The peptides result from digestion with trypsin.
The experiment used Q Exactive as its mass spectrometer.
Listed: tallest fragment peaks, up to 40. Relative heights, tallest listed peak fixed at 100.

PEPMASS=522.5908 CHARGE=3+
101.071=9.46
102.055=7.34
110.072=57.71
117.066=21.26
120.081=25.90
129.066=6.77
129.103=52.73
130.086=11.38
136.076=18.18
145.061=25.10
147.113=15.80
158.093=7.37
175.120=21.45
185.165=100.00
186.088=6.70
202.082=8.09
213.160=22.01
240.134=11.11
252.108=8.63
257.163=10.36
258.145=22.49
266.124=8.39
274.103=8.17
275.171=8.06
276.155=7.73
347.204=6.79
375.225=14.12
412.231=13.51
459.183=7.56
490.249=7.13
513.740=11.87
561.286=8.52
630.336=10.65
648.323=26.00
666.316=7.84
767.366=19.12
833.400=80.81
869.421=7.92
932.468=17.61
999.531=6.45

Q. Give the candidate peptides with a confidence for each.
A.
* SGGNGGHIQQAFHQK [99%]

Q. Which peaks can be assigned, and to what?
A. 147.113 y1 | 275.171 y2 | 412.231 y3 | 630.336 y5 | 999.531 y8 | 145.061 b2 | 202.082 b3 | 129.103 y1-H2O | 130.086 y1-NH3 | 257.163 y2-H2O | 258.145 y2-NH3 | 869.421 y7-NH3 | 117.066 a2 | 252.108 int(GGH) | 101.071 immonium Q | 110.072 immonium H | 120.081 immonium F

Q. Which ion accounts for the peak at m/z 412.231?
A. The peak at m/z 412.231 is the ion y3, which here means the last 3 residues (HQK), charge 1+.